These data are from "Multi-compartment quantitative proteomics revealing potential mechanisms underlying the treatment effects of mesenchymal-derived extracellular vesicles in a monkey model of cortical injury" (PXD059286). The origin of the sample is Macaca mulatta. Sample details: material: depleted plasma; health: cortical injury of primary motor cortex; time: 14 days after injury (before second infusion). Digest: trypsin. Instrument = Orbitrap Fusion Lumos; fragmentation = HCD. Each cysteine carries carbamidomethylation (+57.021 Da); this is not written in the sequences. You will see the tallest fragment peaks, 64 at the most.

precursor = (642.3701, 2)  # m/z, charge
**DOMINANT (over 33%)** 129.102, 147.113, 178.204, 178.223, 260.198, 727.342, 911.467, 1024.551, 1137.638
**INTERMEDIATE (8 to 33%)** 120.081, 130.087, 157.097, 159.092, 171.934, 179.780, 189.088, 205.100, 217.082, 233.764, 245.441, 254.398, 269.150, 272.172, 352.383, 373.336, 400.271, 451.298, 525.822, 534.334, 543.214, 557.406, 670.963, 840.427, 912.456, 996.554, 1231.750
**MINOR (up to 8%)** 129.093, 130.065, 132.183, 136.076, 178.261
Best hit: SEPARADIALLK
Assignment confidence: 99%
Modifications: none
Molecular formula: C56H98N16O18
Theoretical neutral mass: 1282.7245 Da
Mass error: +0.9 ppm
Explained intensity: 50%
Cleavages seen: 6 of 11
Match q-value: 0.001
From protein: Plasminogen (PLG, P12545)
Location: 659-670
Order not shown by the fragments: S1-E2, P3-D7
Fragment assignments: 129.102 (y1-H2O) | 130.087 (y1-NH3) | 147.113 (y1) | 189.088 (a2) | 217.082 (b2) | 260.198 (y2) | 525.822 (y10-NH3²⁺) | 534.334 (y10²⁺) | 557.406 (y5) | 727.342 (b7) | 840.427 (b8) | 911.467 (b9) | 996.554 (a10) | 1024.551 (b10) | 1137.638 (b11)